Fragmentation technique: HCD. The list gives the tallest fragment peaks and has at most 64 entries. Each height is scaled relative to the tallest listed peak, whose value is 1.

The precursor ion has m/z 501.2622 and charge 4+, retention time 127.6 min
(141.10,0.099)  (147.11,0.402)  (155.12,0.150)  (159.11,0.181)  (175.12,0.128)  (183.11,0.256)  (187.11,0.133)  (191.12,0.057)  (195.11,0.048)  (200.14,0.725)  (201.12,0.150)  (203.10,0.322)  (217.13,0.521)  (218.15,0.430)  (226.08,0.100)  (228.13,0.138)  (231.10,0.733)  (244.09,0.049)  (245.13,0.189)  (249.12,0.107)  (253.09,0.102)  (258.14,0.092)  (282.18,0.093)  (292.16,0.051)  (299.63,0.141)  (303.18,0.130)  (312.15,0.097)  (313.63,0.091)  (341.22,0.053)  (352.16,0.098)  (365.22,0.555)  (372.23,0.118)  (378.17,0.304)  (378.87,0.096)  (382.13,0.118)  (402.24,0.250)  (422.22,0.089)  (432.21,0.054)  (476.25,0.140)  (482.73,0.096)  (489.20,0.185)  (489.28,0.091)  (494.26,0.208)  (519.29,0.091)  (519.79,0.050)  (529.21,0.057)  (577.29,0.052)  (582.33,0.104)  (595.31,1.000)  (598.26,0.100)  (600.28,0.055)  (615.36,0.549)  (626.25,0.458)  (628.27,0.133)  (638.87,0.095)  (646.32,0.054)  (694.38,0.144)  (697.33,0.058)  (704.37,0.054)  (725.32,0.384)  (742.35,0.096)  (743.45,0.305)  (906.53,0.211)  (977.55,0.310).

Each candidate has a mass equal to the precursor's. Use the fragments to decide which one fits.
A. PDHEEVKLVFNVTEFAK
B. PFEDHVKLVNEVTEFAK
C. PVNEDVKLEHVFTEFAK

Candidate B: PFEDHVKLVNEVTEFAK. Matched b and y ions by option: 8 for A, 13 for B and 7 for C.

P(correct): 99%
Labelled peaks: 147.11 [y1], 218.15 [y2], 365.22 [y3], 183.11 [y3²⁺], 494.26 [y4], 595.31 [y5], 694.38 [y6], 245.13 [b2], 489.20 [b4], 626.25 [b5], 313.63 [b5²⁺], 725.32 [b6], 704.37 [b12²⁺], 200.14 [y2-H2O], 201.12 [y2-NH3], 476.25 [y4-H2O], 577.29 [y5-H2O], 646.32 [b11-NH3²⁺], 217.13 [a2], 598.26 [a5], 697.33 [a6], 203.10 [int(TE-CO)], 226.08 [int(NE-H2O)], 231.10 [int(TE)], 244.09 [int(NE)], 253.09 [int(DH)], 352.16 [int(DHV)], 378.17 [int(TEF)], 382.13 [int(EDH)], 529.21 [int(FEDH)]